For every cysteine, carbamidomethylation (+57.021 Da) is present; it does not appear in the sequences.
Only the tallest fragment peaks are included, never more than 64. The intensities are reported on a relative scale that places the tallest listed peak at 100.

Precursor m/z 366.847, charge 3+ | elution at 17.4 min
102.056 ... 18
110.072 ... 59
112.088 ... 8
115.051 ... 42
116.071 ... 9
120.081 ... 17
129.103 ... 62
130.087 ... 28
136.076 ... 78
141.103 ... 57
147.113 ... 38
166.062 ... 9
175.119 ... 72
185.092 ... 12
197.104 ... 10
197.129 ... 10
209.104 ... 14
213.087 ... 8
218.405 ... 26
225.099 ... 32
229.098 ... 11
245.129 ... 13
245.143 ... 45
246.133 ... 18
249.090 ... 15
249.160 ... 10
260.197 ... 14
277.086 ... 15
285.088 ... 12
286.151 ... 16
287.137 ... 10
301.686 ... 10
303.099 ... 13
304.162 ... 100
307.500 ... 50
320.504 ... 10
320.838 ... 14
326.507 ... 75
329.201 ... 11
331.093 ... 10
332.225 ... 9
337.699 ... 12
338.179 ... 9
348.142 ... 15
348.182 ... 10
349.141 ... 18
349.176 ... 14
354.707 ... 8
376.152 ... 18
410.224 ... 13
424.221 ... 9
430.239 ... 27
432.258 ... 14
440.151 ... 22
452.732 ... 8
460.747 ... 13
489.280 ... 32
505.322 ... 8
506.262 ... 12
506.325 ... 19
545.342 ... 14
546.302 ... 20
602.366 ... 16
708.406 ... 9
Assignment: M[Oxidation]EYLK[GG]ER [secure, 98%]
PTMs: oxidation on M1 and a diglycine remnant of ubiquitin on K5 | Formula: C46H75N13O16S | Theoretical neutral mass: 1097.5175 Da | Intensity explained: 28% | Backbone bonds with an ion: 5 of 6 | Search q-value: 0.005 | Species: Homo sapiens | Order not shown by the fragments: M1-E2
Assignments: 102.06 imm. E | 112.09 imm. R-NH3 | 136.08 imm. Y | 175.12 y1 | 213.09 b2-CH4SO | 249.09 a2 | 277.09 b2 | 286.15 y2-H2O | 287.14 y2-NH3 | 304.16 y2 | 376.15 b3-CH4SO | 440.15 b3 | 546.30 y3

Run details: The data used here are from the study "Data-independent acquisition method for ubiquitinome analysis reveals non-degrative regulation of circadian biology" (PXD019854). Material from Homo sapiens was analysed. The sample: strain: U2OS; material: cells; treatment: MG132 (proteasome inhibitor); dose: 10 µM; time: 4 h; medium: DMEM with 10% fetal bovine serum; extract: diGly (K-ε-GG) antibody enrichment; fraction: pool P2. Protease: trypsin. The measurements used Q Exactive as the mass spectrometer and HCD for fragmentation.